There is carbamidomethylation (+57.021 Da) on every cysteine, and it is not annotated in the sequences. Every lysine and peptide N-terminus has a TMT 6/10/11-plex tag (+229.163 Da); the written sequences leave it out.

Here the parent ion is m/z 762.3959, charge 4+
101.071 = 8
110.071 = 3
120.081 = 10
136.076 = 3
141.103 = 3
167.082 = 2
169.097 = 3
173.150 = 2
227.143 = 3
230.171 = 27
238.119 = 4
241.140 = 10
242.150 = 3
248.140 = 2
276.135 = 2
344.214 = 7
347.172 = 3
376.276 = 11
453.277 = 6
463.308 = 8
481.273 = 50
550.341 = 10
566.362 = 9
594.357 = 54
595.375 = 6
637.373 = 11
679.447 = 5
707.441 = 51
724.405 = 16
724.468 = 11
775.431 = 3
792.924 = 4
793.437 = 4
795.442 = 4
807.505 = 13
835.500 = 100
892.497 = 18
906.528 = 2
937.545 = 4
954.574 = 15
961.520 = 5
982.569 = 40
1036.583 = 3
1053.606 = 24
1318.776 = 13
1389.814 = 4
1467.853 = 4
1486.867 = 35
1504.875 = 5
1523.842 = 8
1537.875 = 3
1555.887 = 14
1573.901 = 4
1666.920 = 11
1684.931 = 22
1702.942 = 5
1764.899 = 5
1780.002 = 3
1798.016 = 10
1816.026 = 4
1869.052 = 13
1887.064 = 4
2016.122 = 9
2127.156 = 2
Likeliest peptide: NHLLQFALES[Phospho]PAKS[Phospho]PASSSSK (confidence 99%)
Elemental formula: C120[13C]12H217N30[15N]3O44P2
Monoisotopic mass: 3045.5546 Da
Error: -0.0 ppm
Share of listed intensity explained: 78%
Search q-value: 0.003
Precursor neutral mass: 3045.554 Da
Order taken from the database: L8-S10, P11-S14
Matched peaks: 101.071 [immonium Q]; 110.071 [immonium H]; 120.081 [immonium F]; 141.103 [internal PA-CO]; 169.097 [internal PA]; 230.171 [cleaved tag]; 241.140 [b2++]; 242.150 [internal LQ]; 248.140 [internal QF-CO]; 276.135 [internal QF]; 344.214 [b1]; 347.172 [internal QFA]; 376.276 [y1]; 453.277 [a2]; 463.308 [y2]; 481.273 [b2]; 550.341 [y3]; 566.362 [a3]; 594.357 [b3]; 637.373 [y4]; 679.447 [a4]; 707.441 [b4]; 724.405 [y5]; 792.924 [y11++]; 795.442 [y6]; 807.505 [a5]; 835.500 [b5]; 892.497 [y7]; 954.574 [a6]; 961.520 [y8-H3PO4]; 982.569 [b6]; 1036.583 [b7-NH3]; 1053.606 [b7]; 1318.776 [y9-H3PO4]; 1389.814 [y10-H3PO4]; 1486.867 [y11-H3PO4]

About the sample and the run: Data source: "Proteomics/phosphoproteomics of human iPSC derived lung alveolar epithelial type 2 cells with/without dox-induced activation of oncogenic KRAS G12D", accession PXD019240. Sampled organism(s): Homo sapiens. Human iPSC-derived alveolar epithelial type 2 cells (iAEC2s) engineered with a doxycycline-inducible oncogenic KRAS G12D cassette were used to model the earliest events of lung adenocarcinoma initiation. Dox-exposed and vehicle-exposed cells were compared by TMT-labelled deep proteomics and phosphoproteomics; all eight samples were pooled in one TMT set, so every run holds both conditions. The protease here was trypsin. Acquired on Q Exactive HF-X. Peaks come from MaxQuant's processed lists, in which most multiply charged fragments are given as 1+.